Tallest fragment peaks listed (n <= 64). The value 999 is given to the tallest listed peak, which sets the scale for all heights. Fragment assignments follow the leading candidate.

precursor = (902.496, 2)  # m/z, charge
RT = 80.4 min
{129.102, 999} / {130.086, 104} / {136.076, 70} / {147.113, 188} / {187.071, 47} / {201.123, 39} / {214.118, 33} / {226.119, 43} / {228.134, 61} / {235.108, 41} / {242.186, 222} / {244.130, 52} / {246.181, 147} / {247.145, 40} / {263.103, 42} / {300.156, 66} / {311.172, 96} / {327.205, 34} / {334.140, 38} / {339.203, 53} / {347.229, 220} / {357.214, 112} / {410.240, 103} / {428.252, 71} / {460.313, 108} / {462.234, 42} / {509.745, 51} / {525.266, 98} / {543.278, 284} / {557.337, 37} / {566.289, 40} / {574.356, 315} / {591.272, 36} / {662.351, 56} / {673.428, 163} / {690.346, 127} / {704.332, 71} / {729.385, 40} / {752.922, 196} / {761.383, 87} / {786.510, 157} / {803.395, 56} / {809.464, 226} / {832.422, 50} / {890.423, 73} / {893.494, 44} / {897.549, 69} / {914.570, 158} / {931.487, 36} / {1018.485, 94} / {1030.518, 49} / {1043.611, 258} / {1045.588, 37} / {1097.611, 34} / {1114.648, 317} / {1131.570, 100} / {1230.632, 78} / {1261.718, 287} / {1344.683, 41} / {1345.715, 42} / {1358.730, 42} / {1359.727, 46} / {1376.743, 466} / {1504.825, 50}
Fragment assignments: 147.11 y1 +K | 246.18 y2 +V | 347.23 y3 +T | 460.31 y4 +L | 574.36 y5 +N | 673.43 y6 +V | 786.51 y7 +L | 914.57 y8 +Q | 1043.61 y9 +E | 1114.65 y10 +A | 1261.72 y11 +F | 1376.74 y12 +D | 1504.83 y13 +K | 752.92 y13++ | 809.46 y14++ +L | 187.07 b2 +AD | 300.16 b3 +L | 428.25 b4 +K | 543.28 b5 +D | 690.35 b6 +F | 761.38 b7 +A | 890.42 b8 +E | 1018.49 b9 +Q | 509.75 b9++ | 1131.57 b10 +L | 566.29 b10++ | 1230.63 b11 +V | 1344.68 b12 +N | 729.39 b13++ +L | 129.10 y1-H2O | 130.09 y1-NH3 | 897.55 y8-NH3 | 1097.61 y10-NH3 | 1358.73 y12-H2O | 1359.73 y12-NH3 | 410.24 b4-H2O | 525.27 b5-H2O | 662.35 a6 | 893.49 precursor-H2O++ | 201.12 internal TV | 214.12 internal VN | 228.13 internal NL | 235.11 internal DF-CO | 242.19 internal LK | 244.13 internal KD | 263.10 internal DF | 327.21 internal LVN | 334.14 internal DFA | 357.21 internal DLK | 462.23 internal KDFA
Likeliest peptide: ADLKDFAEQLVNLTVK [confident]
Molecular formula: C81H134N20O26
Monoisotopic mass: 1802.9778 Da
Explained intensity: 90%
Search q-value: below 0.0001
Observed mass: 1802.977 Da

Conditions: The sample analysed here came from Maribacter sp. MAR_2009_72. The sample: strain: MAR_2009_72 (DSM 29384); material: cells; medium: HaHa_100V with 0.3 g/L casamino acids; treatment: galactose; dose: 2 g/L; time: harvest at OD600 0.25. Proteins were digested with trypsin. Recorded with HCD fragmentation (instrument: Q Exactive HF).